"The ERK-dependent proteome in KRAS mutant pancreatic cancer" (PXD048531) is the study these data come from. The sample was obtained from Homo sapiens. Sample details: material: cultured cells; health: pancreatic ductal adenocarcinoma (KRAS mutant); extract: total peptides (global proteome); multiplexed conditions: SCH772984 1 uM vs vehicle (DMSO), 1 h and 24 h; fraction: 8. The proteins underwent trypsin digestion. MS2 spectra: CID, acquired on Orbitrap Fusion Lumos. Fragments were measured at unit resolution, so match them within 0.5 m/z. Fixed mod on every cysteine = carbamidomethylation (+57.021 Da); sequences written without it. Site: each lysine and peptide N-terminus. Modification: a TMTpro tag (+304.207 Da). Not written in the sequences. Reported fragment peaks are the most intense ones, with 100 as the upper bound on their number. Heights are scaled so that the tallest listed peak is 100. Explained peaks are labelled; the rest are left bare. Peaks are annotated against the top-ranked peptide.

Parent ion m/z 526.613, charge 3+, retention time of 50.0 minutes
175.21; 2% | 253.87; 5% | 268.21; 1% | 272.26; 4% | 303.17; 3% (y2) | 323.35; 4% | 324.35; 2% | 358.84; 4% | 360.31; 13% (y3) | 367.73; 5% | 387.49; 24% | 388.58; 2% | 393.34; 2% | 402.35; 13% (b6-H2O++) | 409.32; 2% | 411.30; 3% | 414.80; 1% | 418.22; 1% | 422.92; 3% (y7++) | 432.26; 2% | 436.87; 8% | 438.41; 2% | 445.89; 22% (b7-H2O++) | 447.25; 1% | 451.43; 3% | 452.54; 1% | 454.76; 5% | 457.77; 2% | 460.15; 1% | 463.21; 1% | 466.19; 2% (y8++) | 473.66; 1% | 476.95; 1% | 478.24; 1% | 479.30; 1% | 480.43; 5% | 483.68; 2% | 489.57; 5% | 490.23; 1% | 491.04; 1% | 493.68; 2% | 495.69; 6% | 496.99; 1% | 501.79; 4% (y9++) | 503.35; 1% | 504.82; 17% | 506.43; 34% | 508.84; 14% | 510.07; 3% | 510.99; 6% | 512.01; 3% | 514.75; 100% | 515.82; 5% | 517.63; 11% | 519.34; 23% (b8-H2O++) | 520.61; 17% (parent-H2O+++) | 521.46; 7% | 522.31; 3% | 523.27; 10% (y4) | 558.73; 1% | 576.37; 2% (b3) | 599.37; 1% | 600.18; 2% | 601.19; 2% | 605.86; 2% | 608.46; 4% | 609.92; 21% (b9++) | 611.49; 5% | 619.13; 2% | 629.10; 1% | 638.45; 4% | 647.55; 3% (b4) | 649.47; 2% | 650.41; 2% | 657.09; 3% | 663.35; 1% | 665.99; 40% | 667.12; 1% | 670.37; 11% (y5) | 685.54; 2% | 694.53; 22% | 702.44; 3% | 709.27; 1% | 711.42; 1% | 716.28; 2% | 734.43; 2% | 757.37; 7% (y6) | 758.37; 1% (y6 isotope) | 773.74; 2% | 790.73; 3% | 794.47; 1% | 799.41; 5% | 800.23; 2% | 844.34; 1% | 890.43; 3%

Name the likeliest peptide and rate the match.
SLAASSSFYGQR (confidence 0.99)

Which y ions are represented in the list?
y2, y3, y4, y5, y6, y7, y8 and y9.

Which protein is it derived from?
Mannosyl-oligosaccharide glucosidase (MOGS, Q13724), residues 730 to 741.

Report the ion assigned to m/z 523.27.
m/z 523.27 is due to y4, that is, the last 4 residues (YGQR), charge 1+.

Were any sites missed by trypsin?
Missed sites: 0.